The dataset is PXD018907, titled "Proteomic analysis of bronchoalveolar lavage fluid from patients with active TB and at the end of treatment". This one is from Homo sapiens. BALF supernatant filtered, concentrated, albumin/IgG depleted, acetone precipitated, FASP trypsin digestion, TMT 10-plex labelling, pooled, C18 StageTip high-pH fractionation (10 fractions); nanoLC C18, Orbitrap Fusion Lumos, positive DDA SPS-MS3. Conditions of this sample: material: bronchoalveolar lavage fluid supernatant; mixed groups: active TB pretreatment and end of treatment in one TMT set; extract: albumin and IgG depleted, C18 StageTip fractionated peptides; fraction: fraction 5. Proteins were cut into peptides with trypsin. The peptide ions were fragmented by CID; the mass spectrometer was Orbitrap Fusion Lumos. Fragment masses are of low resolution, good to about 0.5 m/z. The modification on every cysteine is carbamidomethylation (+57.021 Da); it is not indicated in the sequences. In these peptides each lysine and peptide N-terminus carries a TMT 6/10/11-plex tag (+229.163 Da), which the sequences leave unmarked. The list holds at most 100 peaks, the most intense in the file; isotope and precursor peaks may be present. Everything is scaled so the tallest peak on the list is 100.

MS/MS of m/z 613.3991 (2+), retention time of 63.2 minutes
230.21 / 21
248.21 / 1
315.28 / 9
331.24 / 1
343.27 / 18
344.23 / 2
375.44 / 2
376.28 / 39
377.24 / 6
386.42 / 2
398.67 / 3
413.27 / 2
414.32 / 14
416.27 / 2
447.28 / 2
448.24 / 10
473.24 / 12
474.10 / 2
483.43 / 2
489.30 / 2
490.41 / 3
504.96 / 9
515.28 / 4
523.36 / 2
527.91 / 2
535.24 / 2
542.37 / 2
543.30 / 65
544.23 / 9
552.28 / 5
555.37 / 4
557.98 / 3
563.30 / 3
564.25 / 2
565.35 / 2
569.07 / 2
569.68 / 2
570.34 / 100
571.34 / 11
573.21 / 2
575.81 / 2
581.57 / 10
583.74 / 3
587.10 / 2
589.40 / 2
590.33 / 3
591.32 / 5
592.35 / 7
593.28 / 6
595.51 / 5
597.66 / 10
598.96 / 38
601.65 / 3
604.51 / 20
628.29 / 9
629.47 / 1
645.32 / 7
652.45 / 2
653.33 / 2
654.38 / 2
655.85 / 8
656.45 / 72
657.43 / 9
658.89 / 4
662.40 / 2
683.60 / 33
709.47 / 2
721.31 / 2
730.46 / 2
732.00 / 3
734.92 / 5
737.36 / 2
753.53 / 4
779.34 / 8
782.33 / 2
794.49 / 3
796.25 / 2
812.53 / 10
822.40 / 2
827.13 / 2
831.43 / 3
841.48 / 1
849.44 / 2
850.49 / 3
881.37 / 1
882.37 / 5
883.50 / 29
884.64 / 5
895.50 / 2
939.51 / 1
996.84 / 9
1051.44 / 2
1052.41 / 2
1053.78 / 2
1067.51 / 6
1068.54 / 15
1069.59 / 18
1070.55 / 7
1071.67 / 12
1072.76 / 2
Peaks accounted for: y3 at 570.34 | b4 at 656.45 | b3 at 543.30 | y1 at 376.28 | y4 at 683.60 | y6 at 883.50 | p-H2O^2 at 604.51 | b1 at 343.27 | b2 at 414.32 | y2 at 473.24 | y3+i at 571.34 | y5 at 812.53 | a1 at 315.28 | b4+i at 657.43 | b3+i at 544.23 | y1+i at 377.24 | y6+i at 884.64 | a3 at 515.28 | b5 at 753.53 | y5-H2O at 794.49 | b6 at 850.49 | a2 at 386.42 | y2+i at 474.10
Rank 1: LAQ[Deamidated]IPPK
Conf.: very high
Mods: deamidation on Q3
Theoretical neutral mass: 1224.7848 Da
Explained intensity: 58%
Bond coverage: 6 of 6
Protein match: Protein PALS1 (PALS1, Q8N3R9)
Protein's organism: Homo sapiens